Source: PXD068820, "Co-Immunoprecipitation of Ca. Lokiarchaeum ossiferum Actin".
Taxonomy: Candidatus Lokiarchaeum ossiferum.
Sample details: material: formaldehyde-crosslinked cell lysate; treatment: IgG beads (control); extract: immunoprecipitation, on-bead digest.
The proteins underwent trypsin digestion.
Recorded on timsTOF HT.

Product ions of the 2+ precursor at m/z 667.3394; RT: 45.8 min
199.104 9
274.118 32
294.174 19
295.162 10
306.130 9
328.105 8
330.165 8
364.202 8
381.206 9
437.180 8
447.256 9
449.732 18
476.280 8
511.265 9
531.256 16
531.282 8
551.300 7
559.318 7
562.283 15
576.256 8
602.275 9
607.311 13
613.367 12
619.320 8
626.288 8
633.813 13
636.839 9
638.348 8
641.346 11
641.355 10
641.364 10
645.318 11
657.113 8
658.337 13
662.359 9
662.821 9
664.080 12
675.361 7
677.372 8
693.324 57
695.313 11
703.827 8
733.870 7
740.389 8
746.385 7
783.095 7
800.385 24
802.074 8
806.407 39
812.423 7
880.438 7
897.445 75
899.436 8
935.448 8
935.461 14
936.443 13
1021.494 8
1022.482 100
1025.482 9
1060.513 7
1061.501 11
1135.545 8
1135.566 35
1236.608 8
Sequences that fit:
1. PTISEIMDATGAK	99%
Mods: none
Theoretical neutral mass: 1332.6595 Da
Error: +3.5 ppm
Intensity explained: 33%
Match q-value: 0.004
Source protein: DRTGG domain-containing protein (NEF87_001704, A0ABY6HSH7)
Position in protein: 214-226
Species: Candidatus Lokiarchaeum
Measured neutral mass: 1332.664 Da
Residues the ladder does not order: A9-K13
Identified fragments: y10 = 1022.482 | y7 = 693.324 | y8 = 806.407 | y11 = 1135.566 | y6 = 562.283 | prec-H2O^2 = 658.337 | b6 = 641.355 | y5 = 447.256 | internal ISE = 330.165 | y12 = 1236.608 | y9 = 935.448